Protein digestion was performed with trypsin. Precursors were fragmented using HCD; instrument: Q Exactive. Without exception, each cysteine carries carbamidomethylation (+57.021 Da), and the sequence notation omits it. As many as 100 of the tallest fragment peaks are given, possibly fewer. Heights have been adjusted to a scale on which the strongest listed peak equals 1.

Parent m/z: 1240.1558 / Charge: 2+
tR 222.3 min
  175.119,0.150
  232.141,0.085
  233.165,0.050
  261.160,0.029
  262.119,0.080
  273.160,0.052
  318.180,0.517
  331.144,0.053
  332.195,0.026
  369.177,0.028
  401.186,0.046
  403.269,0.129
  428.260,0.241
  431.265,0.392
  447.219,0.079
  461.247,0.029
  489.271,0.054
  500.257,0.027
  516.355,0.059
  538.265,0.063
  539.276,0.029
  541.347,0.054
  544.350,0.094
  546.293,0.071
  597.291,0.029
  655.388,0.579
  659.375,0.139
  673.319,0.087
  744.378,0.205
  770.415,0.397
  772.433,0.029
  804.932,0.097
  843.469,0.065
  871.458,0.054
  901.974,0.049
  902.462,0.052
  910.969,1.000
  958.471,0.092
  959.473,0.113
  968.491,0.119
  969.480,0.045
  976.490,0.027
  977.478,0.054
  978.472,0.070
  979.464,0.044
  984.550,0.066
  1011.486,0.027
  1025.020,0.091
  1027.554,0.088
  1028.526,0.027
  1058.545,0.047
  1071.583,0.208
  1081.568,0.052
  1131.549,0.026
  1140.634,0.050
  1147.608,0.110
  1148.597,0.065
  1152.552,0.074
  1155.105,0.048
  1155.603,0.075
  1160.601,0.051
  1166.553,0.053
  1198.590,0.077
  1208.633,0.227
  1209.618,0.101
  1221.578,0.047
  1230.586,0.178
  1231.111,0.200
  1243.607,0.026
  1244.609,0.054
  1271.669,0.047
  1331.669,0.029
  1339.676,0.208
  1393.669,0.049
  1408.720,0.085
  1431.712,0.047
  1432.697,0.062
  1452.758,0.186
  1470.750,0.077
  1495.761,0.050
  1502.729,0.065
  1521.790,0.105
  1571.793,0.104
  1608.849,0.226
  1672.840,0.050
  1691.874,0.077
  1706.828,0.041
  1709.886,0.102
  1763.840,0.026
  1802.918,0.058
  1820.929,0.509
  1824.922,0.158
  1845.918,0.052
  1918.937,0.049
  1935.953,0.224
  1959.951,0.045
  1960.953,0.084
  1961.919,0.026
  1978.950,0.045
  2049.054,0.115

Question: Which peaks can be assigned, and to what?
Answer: 175.119 y1 | 232.141 y2 | 233.165 internal-LF-CO | 261.160 internal-LF | 318.180 b3 | 369.177 internal-PDGV | 403.269 a4 | 428.260 y4 | 431.265 b4 | 489.271 internal-FIID | 516.355 a5 | 541.347 y5 | 544.350 b5 | 655.388 y6 | 659.375 b6 | 770.415 y7 | 804.932 y15^2 | 871.458 b8 | 901.974 y17-H2O^2 | 902.462 y17-NH3^2 | 910.969 y17^2 | 959.473 y18-H2O^2 | 968.491 y18^2 | 984.550 y9 | 1025.020 y19^2 | 1027.554 b10 | 1071.583 y10 | 1081.568 y20^2 | 1140.634 b11 | 1155.105 y21^2 | 1155.603 y21^2 M+1 | 1208.633 y11 | 1271.669 b12 | 1339.676 y12 | 1408.720 b13 | 1452.758 y13 | 1495.761 b14 | 1608.849 y15 | 1691.874 b16-H2O | 1706.828 y16-NH3 | 1709.886 b16 | 1802.918 y17-H2O | 1820.929 y17 | 1824.922 b17 | 1918.937 y18-NH3 | 1935.953 y18 | 2049.054 y19

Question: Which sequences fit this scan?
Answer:
1. GLFIIDPDGVIMHSTIN(+0.98)NLPVGR, probability 99%

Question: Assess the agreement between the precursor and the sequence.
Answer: The error is +1.2 ppm relative to the theoretical m/z of 1240.1543.